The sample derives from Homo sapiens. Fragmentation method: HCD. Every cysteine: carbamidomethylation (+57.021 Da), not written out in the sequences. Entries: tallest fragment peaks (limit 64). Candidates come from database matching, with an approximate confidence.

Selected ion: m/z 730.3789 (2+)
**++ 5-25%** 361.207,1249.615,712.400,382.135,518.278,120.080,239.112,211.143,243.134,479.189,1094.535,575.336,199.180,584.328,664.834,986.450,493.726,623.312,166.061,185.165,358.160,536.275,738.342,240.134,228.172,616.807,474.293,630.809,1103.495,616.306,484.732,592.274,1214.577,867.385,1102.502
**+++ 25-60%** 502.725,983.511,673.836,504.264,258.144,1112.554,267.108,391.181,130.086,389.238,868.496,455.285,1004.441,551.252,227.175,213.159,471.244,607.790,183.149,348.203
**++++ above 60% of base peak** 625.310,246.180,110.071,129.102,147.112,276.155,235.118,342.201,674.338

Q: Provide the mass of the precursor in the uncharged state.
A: 1458.743 Da, i.e. (m/z − 1.00728) × 2.

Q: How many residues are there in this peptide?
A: Number of residues: 13.

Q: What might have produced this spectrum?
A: IPHEN(+0.98)GVHTIDVK
Certainty: almost certain

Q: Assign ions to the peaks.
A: 110.071 [imm. H]; 129.102 [y1-H2O]; 130.086 [y1-NH3]; 147.112 [y1]; 183.149 [a2]; 211.143 [b2]; 228.172 [y2-H2O]; 235.118 [int. PH]; 239.112 [int. HT]; 246.180 [y2]; 267.108 [int. HE]; 348.203 [b3]; 361.207 [y3]; 382.135 [int. HEN(+0.98)]; 474.293 [y4]; 479.189 [int. PHEN(+0.98)]; 484.732 [b9-H2O²⁺]; 575.336 [y5]; 592.274 [b5]; 607.790 [b11²⁺]; 616.306 [y11-H2O²⁺]; 616.807 [y11-H2O²⁺ isotope]; 625.310 [y11²⁺]; 664.834 [y12-H2O²⁺]; 673.836 [y12²⁺]; 674.338 [y12²⁺ isotope]; 712.400 [y6]; 868.496 [y8]; 983.511 [y9]; 1094.535 [y10-H2O]; 1112.554 [y10]; 1214.577 [b11]; 1249.615 [y11]